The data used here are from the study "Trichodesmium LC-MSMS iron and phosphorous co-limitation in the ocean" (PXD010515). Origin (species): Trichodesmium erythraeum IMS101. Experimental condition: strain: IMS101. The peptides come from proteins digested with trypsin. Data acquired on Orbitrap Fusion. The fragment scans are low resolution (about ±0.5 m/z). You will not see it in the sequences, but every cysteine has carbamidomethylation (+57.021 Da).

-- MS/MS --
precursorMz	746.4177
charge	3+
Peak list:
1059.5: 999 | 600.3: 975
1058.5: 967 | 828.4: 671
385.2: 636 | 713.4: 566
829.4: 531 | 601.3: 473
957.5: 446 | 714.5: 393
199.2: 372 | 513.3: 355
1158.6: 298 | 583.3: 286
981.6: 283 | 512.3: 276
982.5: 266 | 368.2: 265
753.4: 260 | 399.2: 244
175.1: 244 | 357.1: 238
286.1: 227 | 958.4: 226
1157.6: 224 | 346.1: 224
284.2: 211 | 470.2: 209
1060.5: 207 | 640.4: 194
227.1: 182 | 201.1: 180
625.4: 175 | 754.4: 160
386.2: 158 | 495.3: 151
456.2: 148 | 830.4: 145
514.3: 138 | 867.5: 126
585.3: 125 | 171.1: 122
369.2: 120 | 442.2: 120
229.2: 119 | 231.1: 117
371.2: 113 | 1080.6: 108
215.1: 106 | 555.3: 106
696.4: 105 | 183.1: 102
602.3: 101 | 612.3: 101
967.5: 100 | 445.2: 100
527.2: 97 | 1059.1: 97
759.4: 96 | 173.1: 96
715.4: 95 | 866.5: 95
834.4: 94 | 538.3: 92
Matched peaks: 175.1 y(1), 199.2 a(2), 227.1 b(2), 284.2 b(3), 357.1 y(6)^2+, 368.2 y(3)-NH3, 385.2 y(3), 386.2 y(3) M+1, 512.3 b(5), 513.3 y(4), 514.3 y(4) M+1, 583.3 y(5)-NH3, 600.3 y(5), 601.3 y(5) M+1, 625.4 b(6), 696.4 b(7) or y(6)-NH3, 713.4 y(6), 753.4 b(8), 754.4 b(8) M+1, 828.4 y(7), 866.5 b(9), 957.5 y(8), 958.4 y(8) M+1, 981.6 b(10), 1058.5 y(9), 1080.6 b(11), 1157.6 y(10)
Ranked matches:
- IIGLDIAGIDVVTEDISQPLR (confidence 99%)
Modifications: none; Elemental formula: C99H169N25O33; Theoretical neutral mass: 2236.2315 Da; Explained intensity: 57%; Bonds covered: 16 of 20; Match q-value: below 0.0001; Protein: Cyanophycin synthetase (Tery_1965, Q113V7); Residues: 422-442; Species: Trichodesmium erythraeum